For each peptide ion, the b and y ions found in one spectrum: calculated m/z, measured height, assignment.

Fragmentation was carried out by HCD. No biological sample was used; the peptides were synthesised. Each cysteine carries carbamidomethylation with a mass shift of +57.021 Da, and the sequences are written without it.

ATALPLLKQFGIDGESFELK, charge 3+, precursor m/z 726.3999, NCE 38
147.113 1.000 y1
173.092 0.736 b2
244.129 0.581 b3
260.197 0.771 y2
357.213 0.112 b4
389.239 0.200 y3
536.308 0.329 y4
623.340 0.511 y5
749.383 0.191 y13++
752.383 0.079 y6
805.925 0.187 y14++
809.404 0.667 y7
910.993 0.162 y16++
924.431 0.782 y8
1037.515 0.094 y9
1094.536 0.540 y10
1241.605 0.537 y11
1369.663 0.195 y12
1497.758 0.096 y13

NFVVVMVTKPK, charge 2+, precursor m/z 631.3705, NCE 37
147.113 0.808 y1
244.166 0.680 y2
262.119 0.991 b2
361.187 1.000 b3
372.261 0.188 y3
473.308 0.155 y4
572.377 0.248 y5
703.417 0.240 y6
802.486 0.399 y7
901.554 0.279 y8
1000.622 0.160 y9

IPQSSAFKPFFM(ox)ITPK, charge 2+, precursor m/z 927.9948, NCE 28
147.113 0.071 y1
211.144 0.148 b2
244.166 1.000 y2
339.203 0.108 b3
345.213 0.318 y3
426.235 0.112 b4
458.297 0.030 y4
513.267 0.096 b5
584.304 0.126 b6
605.333 0.041 y5
699.350 0.082 b12++
715.381 0.034 y12++
731.372 0.158 b7
752.401 0.038 y6
755.892 0.033 b13++
758.897 0.082 y13++
806.416 0.115 b14++
822.926 0.150 y14++
859.467 0.296 b8
871.453 0.949 y15++
996.522 0.618 y8
1124.617 0.192 y9
1250.657 0.043 b11
1271.686 0.161 y10
1342.723 0.093 y11
1397.692 0.027 b12
1429.755 0.077 y12
1510.776 0.031 b13
1516.787 0.113 y13
1611.824 0.100 b14
1644.845 0.037 y14

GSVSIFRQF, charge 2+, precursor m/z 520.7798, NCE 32
145.061 0.043 b2
166.086 0.059 y1
244.129 0.027 b3
294.145 0.021 y2
331.161 0.068 b4
355.703 0.009 y5++
399.219 0.010 y6++
438.240 0.005 b8++
448.753 0.004 y7++
450.246 0.124 y3
597.314 0.646 y4
710.398 0.321 y5
747.415 0.034 b7
797.430 1.000 y6
875.473 0.022 b8
896.499 0.080 y7

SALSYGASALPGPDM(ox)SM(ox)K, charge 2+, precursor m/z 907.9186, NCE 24
359.193 0.038 b4
650.314 0.087 b7
737.346 0.043 b8
797.317 0.047 y7
808.384 0.075 b9
894.370 1.000 y8
921.468 0.110 b10
1007.454 0.131 y9
1078.491 0.083 y10
1165.523 0.095 y11
1236.560 0.033 y12
1293.581 0.132 y13
1456.645 0.041 y14

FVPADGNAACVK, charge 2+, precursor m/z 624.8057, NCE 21
147.113 0.003 y1
246.181 0.001 y2
247.144 0.053 b2
344.197 0.001 b3
406.212 0.002 y3
415.234 0.002 b4
477.249 0.002 y4
501.737 1.000 y10++
530.261 0.002 b5
548.286 0.002 y5
551.271 0.006 y11++
587.282 0.001 b6
662.329 0.002 y6
719.350 0.008 y7
772.362 0.001 b8
834.377 0.015 y8
905.415 0.009 y9
1002.467 0.121 y10
1102.499 0.002 b11

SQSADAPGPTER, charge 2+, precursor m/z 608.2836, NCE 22
175.119 0.023 y1
216.098 0.601 b2
303.130 0.120 b3
304.162 0.010 y2
328.672 0.009 y6++
364.190 0.003 y7++
374.167 0.064 b4
405.209 0.004 y3
421.704 0.003 y8++
489.194 0.136 b5
500.738 0.048 y10++
502.262 0.030 y4
559.283 0.054 y5
560.231 0.291 b6
564.768 0.023 y11++
656.336 1.000 y6
714.305 0.010 b8
727.373 0.222 y7
842.400 0.230 y8
912.406 0.006 b10
913.437 0.145 y9
1000.469 0.559 y10
1041.448 0.010 b11

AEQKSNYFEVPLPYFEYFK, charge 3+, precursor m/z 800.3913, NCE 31
147.113 0.054 y1
201.087 0.112 b2
294.181 0.032 y2
329.146 0.065 b3
411.193 0.045 b7++
457.241 0.107 b4
457.245 0.107 y3
484.727 0.053 b8++
497.239 0.340 y7++
544.273 0.025 b5
549.249 0.129 b9++
553.781 0.028 y8++
586.287 0.089 y4
598.783 0.021 b10++
602.308 0.071 y9++
651.842 0.026 y10++
658.315 0.050 b6
733.356 0.150 y5
821.379 0.325 b7
896.419 0.084 y6
968.447 0.106 b8
993.472 1.000 y7
1053.496 0.010 b17++
1097.490 0.332 b9
1106.556 0.077 y8
1196.558 0.151 b10
1203.609 0.783 y9
1302.677 0.029 y10
1431.719 0.008 y11

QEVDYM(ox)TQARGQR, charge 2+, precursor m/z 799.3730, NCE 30
175.119 0.270 y1
258.108 0.149 b2
357.177 0.046 b3
360.199 0.127 y3
472.204 0.060 b4
563.775 1.000 y9++
670.822 0.169 y11++

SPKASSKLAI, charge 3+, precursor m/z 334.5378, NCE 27
132.102 1.000 y1
157.097 0.569 b3++
185.092 0.315 b2
192.616 0.022 b4++
203.139 0.353 y2
236.132 0.022 b5++
313.187 0.256 b3
316.223 0.044 y3
384.224 0.448 b4
400.237 0.315 b8++
409.261 0.326 y8++
435.756 0.573 b9++
444.318 0.149 y4
457.787 0.519 y9++
471.256 0.210 b5
531.350 0.237 y5
618.382 0.122 y6
689.419 0.356 y7
799.467 0.030 b8
817.514 0.152 y8

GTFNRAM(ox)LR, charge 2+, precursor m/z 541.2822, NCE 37
159.076 0.185 b2
175.119 1.000 y1
288.203 0.190 y2
435.238 0.088 y3
506.276 0.169 y4
576.289 0.164 b5
647.326 0.176 b6
794.361 0.086 b7
907.445 0.094 b8